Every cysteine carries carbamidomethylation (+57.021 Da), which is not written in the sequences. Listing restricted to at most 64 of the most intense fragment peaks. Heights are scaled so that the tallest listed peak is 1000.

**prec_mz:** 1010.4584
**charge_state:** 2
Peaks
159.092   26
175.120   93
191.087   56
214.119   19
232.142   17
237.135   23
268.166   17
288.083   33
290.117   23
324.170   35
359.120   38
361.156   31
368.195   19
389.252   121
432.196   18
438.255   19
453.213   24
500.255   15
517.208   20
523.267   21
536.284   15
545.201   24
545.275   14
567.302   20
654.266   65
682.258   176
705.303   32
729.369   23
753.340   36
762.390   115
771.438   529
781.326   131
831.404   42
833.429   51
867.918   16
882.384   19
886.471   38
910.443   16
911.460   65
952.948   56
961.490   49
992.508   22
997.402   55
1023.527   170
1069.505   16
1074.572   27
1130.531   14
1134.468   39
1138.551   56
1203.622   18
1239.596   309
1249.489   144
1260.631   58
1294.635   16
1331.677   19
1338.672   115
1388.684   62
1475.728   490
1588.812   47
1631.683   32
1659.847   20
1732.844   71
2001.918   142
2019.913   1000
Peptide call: DGDAWHVTDHDPVADTLR
Confidence: very strong, 99%
Precursor mass error: -3.0 ppm; Cleavages seen: 12 of 17; Species: Streptomyces rimosus; Precursor neutral mass: 2018.902 Da
Annotation:
ion	m/z
imm W	159.09
y1	175.12
internal HV	237.14
internal PVA	268.17
b3	288.08
b4	359.12
y3	389.25
internal HVTD	453.21
a5	517.21
b5	545.20
a6	654.27
b6	682.26
y13-H2O 2+	729.37
y7	771.44
b7	781.33
y14 2+	831.40
b8	882.38
y8	886.47
y17 2+	952.95
b9	997.40
y9	1023.53
b10	1134.47
y10	1138.55
y11	1239.60
b11	1249.49
y12	1338.67
y13	1475.73
b15	1631.68
y15	1732.84
parent	2019.91

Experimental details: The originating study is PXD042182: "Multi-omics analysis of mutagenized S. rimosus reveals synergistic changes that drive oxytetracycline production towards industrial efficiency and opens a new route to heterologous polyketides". organism=Streptomyces rimosus subsp. rimosus. The sample: material: cells. Digestion of the proteins employed trypsin. Instrument: Q Exactive HF. These are deconvoluted peaks, so an ion of higher charge, the precursor included, can appear at its 1+ m/z.